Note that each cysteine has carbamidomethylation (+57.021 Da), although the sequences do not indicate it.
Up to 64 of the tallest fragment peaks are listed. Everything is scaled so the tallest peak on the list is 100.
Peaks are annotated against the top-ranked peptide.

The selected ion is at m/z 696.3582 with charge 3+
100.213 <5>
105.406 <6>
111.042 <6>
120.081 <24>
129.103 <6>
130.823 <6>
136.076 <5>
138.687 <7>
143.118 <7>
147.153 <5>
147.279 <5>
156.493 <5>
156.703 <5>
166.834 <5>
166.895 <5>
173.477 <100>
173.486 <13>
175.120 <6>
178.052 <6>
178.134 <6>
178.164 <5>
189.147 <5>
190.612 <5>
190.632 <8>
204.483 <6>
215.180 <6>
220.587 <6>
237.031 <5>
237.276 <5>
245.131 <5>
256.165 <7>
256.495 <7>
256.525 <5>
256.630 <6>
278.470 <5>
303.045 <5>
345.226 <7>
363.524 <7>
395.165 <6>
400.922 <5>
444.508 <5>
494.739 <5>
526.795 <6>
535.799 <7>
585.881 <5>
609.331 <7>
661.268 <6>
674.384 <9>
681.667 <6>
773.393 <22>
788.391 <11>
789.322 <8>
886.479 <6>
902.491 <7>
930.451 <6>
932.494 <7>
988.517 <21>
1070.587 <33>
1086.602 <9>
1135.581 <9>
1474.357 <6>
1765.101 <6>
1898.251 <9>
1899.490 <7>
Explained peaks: 175.120 = y1 +R, 773.393 = y6, 886.479 = y7 +L, 1086.602 = y9 +TV, 661.268 = b6, 789.322 = b7 +Q
Candidates:
#1 M[+15.9949]GAEQQQVITVLNENLQR	good, 90%
Modifications: oxidation on M1 | Monoisotopic mass: 2086.0477 Da | Share of listed intensity explained: 10% | Bonds covered: 6 of 17 | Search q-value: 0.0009 | Protein: Lipoprotein, putative (DVU_1537, Q72BU7) | Protein positions: 92-109 | Organism: Nitratidesulfovibrio vulgaris | Precursor neutral mass: 2086.053 Da | Order not fixed by the main ion series: M1-Q6, V8-I9, T10-V11, N13-Q17

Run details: Sample organism: Nitratidesulfovibrio vulgaris str. Hildenborough. Proteins were cut into peptides with trypsin. The spectra come from Orbitrap Fusion, and fragmentation was by HCD.